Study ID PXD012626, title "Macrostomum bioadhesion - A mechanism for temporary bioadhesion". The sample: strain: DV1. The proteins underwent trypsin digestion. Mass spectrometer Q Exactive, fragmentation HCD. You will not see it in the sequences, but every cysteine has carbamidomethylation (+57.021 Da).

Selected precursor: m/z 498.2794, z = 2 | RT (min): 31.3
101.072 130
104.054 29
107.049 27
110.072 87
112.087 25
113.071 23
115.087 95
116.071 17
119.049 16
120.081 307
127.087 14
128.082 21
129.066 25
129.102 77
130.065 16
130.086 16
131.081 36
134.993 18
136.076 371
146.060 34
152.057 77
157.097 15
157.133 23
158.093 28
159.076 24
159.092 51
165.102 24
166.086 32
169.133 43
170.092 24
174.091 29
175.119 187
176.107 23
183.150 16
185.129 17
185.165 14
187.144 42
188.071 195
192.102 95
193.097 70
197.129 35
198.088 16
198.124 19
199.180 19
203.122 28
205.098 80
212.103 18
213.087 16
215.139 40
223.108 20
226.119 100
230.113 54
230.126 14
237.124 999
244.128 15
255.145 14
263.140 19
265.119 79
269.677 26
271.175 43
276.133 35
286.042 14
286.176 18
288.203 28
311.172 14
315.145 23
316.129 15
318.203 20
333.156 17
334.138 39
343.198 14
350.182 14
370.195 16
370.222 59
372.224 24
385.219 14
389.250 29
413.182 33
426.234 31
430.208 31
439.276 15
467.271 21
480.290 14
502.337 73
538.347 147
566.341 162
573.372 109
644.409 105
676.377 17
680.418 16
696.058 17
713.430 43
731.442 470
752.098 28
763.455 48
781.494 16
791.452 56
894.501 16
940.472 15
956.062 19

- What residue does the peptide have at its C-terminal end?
  Arginine, R.

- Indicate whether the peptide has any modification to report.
  None.

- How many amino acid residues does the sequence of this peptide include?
  The peptide has 9 residues.

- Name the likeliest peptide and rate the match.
  TYSAALTLR
Confidence: 0.99

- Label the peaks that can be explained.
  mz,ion
112.087,immonium R-NH3
131.081,SA-CO internal
136.076,immonium Y
157.133,AL-CO internal
158.093,y_1-NH3
159.076,SA internal
175.119,y_1
185.129,AL internal
187.144,LT-CO internal
197.129,LT-H2O internal
212.103,SAA-H2O internal
215.139,LT internal
230.113,SAA internal
237.124,a_2
265.119,b_2
271.175,y_2-NH3
286.176,ALT internal
288.203,y_2
334.138,b_3-H2O
343.198,SAAL internal
372.224,y_3-NH3
389.250,y_3
502.337,y_4
573.372,y_5
644.409,y_6
713.430,y_7-H2O
731.442,y_7
894.501,y_8

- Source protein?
  Propionyl-CoA carboxylase beta chain, mitochondrial (A0A1I8JNM5), residues 299 to 307; it is shared, with other genes numbering 5.

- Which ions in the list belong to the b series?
  b2.